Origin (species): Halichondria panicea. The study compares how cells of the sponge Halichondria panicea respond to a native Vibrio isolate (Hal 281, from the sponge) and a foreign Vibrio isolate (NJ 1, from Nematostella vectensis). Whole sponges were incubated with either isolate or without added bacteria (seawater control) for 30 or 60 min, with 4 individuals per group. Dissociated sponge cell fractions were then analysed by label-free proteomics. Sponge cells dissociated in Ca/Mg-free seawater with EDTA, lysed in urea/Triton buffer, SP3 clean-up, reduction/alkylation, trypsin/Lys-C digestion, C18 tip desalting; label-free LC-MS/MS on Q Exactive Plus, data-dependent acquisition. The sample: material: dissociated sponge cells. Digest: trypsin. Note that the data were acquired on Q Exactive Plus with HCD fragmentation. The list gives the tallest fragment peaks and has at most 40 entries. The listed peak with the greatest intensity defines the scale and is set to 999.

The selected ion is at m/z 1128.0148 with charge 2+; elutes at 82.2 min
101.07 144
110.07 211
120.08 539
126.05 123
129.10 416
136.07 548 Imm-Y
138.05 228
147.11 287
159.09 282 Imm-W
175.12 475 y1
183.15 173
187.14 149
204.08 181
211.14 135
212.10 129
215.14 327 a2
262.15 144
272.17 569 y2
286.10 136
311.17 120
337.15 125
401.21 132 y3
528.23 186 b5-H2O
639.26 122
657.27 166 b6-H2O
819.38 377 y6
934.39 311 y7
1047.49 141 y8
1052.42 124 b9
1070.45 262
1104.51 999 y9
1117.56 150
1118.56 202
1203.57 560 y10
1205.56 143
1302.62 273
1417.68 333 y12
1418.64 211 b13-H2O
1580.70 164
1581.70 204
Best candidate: ELSDTEYDVVGLDWTMEPR
Estimated probability: 99%
Formula: C98H147N23O36S
Mass error: +2.2 ppm
Intensity explained: 55%
Backbone bonds with an ion: 9 of 18
Residues whose order the peaks leave open: E1-Y7, D8-V9, W14-M16